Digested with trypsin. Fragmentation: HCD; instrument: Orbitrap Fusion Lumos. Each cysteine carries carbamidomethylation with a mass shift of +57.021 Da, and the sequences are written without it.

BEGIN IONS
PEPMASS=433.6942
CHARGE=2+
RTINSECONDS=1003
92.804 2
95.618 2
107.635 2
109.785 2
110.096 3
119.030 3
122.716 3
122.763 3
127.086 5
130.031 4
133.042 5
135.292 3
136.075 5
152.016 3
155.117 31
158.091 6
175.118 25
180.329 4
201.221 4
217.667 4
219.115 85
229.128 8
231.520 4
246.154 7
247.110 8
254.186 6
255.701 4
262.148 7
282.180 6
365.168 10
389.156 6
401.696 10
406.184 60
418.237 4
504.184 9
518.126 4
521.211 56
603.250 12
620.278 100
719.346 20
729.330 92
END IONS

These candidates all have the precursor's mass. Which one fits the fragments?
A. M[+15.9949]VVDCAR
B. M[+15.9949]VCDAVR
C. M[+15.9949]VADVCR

Result: A, M[+15.9949]VVDCAR. The number of matched b and y ions is 7 for A, 4 for B and 4 for C.

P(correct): 99%
Peak assignments:
620.278  y5
219.115  a2
406.184  y3
521.211  y4
175.118  y1
719.346  y6
603.250  y5-17
401.696  p-64^2
504.184  y4-17
229.128  y2-17
247.110  b2
246.154  y2
389.156  y3-17
282.180  b3-64
158.091  y1-17
133.042  immonium C(cam)